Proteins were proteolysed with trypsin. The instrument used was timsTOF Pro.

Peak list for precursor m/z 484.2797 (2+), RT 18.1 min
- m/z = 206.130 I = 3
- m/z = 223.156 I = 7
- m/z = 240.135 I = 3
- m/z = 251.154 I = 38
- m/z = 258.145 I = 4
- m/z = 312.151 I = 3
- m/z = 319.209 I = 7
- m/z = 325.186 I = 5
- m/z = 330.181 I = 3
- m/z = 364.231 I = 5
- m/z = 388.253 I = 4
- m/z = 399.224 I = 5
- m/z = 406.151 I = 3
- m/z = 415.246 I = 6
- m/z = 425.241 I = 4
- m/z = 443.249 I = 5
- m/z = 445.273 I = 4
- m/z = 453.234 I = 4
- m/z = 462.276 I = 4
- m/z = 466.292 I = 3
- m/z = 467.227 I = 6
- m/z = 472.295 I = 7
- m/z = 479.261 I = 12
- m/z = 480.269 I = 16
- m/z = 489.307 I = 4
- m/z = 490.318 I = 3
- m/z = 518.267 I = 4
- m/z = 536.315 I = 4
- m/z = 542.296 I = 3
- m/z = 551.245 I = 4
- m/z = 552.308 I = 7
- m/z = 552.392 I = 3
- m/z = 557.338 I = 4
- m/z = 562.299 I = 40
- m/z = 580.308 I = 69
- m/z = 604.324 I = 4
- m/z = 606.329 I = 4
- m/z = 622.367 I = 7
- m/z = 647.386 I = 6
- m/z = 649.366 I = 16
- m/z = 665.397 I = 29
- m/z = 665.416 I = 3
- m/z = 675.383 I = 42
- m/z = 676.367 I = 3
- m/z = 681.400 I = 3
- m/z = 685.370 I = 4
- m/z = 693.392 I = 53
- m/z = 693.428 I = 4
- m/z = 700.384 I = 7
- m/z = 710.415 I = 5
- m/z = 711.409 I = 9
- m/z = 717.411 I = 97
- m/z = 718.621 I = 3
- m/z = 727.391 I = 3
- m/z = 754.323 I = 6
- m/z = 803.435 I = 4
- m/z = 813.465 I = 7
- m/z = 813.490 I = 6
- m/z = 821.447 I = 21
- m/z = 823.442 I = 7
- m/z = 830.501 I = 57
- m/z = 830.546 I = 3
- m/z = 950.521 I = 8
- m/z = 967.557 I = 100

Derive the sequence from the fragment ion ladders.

A neutral mass of 966.545 Da follows from the precursor at m/z 484.2797 with charge 2+.

y series, C-terminal end first, starting from the mass of water plus a proton (19.018):
y? 388.253: +369.235 = an unread stretch
y? 489.307: +101.054 = T
y? 604.324: +115.017 = D
y? 717.411: +113.087 = L/I
y? 830.501: +113.090 = L/I
Between the last y ion and the whole peptide (MH+): 137.05 = H

b fragments, read from the N-terminus, starting with one proton (1.007):
b2 251.154: +250.147 = perhaps H + L/I (order unknown)
b3 364.231: +113.077 = L/I
b4 479.261: +115.030 = D
b5 580.308: +101.047 = T
b6 693.392: +113.084 = L/I
b7 821.447: +128.055 = Q
What remains between the final b ion and the whole peptide (MH+, less water)? 128.09 = K

Answer: the peptide is HLLDTLQK, with calculated mass 966.550 Da. The steps do not tell L from I, so the letters chosen there are not shown by the ladders.

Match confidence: 0.99
Marked peaks:
388.253	y3
489.307	y4
604.324	y5
717.411	y6
830.501	y7
251.154	b2
364.231	b3
479.261	b4
240.135	b4^2
580.308	b5
693.392	b6
821.447	b7
258.145	y2-NH3
700.384	y6-NH3
813.465	y7-NH3
562.299	b5-H2O
675.383	b6-H2O
803.435	b7-H2O
223.156	a2
665.397	a6
967.557	parent
443.249	int(LLDT)